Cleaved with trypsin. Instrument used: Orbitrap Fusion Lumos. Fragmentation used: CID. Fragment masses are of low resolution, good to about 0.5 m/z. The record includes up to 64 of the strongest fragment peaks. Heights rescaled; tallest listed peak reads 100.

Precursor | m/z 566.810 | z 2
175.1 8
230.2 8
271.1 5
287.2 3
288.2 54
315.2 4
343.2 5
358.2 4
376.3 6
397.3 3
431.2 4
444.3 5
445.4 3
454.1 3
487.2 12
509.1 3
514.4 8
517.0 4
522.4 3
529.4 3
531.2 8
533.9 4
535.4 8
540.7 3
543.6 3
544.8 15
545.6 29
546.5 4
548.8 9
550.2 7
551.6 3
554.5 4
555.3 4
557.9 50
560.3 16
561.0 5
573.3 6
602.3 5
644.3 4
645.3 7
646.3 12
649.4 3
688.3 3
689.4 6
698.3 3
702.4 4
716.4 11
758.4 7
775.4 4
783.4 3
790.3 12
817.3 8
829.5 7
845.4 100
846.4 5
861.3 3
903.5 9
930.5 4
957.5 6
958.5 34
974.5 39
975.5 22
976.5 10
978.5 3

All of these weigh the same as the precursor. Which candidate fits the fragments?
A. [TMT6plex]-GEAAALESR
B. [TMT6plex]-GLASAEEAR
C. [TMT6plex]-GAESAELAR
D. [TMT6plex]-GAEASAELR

The peptide is [TMT6plex]-GAEASAELR (D). Matched b and y ions stand at 8 for A, 7 for B, 9 for C and 12 for D.

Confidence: secure
Peak identities:
- b7, 845.4
- y2, 288.2
- precursor-H2O++, 557.9
- b8, 958.5
- y6, 646.3
- b3, 487.2
- b6, 716.4
- y1, 175.1
- y8-NH3, 829.5
- y7-NH3, 758.4
- b5, 645.3
- y2-NH3, 271.1
- y7, 775.4
- b2, 358.2
- a8, 930.5
- b1, 287.2
- b6-H2O, 698.3